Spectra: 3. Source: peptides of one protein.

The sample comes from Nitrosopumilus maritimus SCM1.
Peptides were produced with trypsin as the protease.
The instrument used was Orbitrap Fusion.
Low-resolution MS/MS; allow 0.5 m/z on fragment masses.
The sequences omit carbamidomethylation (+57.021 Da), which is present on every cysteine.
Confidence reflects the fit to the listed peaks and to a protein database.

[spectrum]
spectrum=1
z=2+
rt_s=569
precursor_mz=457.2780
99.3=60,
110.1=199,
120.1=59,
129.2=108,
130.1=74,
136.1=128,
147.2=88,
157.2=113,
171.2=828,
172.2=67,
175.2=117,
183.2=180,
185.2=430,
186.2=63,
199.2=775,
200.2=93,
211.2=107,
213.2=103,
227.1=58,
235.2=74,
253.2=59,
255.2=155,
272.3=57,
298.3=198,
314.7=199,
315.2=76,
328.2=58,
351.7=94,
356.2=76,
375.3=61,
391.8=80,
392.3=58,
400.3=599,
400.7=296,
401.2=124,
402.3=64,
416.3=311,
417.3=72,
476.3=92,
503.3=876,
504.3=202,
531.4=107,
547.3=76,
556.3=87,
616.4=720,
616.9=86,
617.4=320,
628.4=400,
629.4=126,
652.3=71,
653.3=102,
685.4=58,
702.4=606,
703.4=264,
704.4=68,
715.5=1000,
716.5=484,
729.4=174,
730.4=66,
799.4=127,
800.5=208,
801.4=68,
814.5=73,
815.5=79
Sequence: VVVISGSPR
Match confidence: 99%
Annotated peaks: 715.5: y7, 503.3: y5, 171.2: a2, 199.2: b2, 616.4: y6, 716.5: y7 13C, 416.3: y4, 504.3: y5 13C, 298.3: b3, 255.2: y2-NH3, 175.2: y1, 157.2: y1-H2O, 814.5: y8, 417.3: y4 13C, 272.3: y2

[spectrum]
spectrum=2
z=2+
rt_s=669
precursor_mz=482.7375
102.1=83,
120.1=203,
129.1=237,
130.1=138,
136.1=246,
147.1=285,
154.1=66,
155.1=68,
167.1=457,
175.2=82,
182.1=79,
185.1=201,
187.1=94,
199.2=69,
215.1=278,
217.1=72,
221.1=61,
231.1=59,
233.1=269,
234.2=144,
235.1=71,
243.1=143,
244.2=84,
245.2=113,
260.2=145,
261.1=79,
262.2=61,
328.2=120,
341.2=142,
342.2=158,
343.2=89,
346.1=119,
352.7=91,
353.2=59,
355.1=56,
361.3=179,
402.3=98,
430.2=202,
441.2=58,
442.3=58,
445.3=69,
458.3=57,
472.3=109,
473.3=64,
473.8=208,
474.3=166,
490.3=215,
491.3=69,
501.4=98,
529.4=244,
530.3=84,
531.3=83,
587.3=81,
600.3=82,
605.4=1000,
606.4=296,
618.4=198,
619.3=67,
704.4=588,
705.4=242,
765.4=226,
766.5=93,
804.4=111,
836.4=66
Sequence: EMVDETLK
Match confidence: 99%
Annotated peaks: 605.4: y5, 704.4: y6, 606.4: y5 13C, 147.1: y1, 233.1: a2, 705.4: y6 13C, 129.1: y1-H2O, 490.3: y4, 473.8: prec-H2O++, 361.3: y3, 342.2: b3-H2O, 260.2: y2, 243.1: b2-H2O, 472.3: y4-H2O, 352.7: y6++, 102.1: a1, 587.3: y5-H2O, 261.1: b2, 491.3: y4 13C

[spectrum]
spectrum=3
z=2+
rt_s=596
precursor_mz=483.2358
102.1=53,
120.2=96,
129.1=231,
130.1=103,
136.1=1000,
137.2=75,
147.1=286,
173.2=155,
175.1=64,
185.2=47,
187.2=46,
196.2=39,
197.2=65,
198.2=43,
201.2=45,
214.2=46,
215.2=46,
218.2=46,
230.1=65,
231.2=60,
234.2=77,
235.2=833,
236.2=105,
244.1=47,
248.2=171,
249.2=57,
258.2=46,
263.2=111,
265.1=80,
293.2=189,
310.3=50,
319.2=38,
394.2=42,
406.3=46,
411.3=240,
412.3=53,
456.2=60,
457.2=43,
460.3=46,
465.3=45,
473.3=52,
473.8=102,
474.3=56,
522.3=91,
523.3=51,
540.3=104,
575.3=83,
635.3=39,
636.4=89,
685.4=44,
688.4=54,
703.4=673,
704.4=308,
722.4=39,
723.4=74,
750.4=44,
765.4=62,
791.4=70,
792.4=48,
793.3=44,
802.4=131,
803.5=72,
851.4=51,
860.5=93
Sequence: YVYEYTK
Match confidence: 99%
Annotated peaks: 235.2: a2, 703.4: y5, 704.4: y5 13C, 147.1: y1, 411.3: y3, 129.1: y1-H2O, 248.2: y2, 802.4: y6, 263.2: b2, 540.3: y4, 522.3: y4-H2O, 803.5: y6 13C, 791.4: a6, 230.1: y2-H2O, 474.3: prec-H2O++, 412.3: y3 13C, 685.4: y5-H2O, 394.2: y3-NH3

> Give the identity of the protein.
NADPH-dependent FMN reductase (Nmar_1737, A9A2V6).

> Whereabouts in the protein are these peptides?
VVVISGSPR (3-11), YVYEYTK (22-28), EMVDETLK (160-167).

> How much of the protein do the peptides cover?
24 out of 174 residues (14%).